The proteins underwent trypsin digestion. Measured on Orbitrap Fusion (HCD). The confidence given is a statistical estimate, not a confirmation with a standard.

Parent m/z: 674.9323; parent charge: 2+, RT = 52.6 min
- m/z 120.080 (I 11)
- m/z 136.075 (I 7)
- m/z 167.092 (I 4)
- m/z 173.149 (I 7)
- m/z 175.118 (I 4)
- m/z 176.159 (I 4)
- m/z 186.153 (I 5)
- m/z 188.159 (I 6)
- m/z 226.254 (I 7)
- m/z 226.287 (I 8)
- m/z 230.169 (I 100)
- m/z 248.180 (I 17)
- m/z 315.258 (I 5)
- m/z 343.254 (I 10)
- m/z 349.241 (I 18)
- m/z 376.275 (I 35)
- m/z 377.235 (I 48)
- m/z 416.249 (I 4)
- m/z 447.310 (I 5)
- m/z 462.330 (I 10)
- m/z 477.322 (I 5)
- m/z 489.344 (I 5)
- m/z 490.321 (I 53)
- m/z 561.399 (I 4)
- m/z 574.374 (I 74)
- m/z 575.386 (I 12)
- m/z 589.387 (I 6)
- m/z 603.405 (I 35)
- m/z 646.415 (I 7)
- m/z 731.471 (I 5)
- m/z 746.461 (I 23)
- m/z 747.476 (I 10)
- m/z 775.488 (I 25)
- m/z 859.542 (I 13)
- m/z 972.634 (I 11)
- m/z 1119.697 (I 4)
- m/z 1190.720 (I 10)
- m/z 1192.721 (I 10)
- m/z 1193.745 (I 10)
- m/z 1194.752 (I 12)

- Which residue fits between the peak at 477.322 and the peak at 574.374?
  The step is 97.052; proline (P) has residue mass 97.053 and matches it.

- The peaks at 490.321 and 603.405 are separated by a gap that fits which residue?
  The step is 113.084; leucine or isoleucine (L/I) has residue mass 113.084 and matches it.

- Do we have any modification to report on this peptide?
  Yes; a TMT 6/10/11-plex tag on the N-terminus and a TMT 6/10/11-plex tag on K8.

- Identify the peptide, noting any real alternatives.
    (+229.16)-FLLATPTK(+229.16) [near certain]

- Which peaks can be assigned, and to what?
  - imm(F), 120.080
- tag ion, 230.169
- a1, 349.241
- y1, 376.275
- b1, 377.235
- a2, 462.330
- y2, 477.322
- b2, 490.321
- y3, 574.374
- b3, 603.405
- y5, 746.461
- b5, 775.488
- y6, 859.542
- y7, 972.634

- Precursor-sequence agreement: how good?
  The calculated m/z comes out at 674.9339, for an error of -2.3 ppm.

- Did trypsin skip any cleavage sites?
  Zero.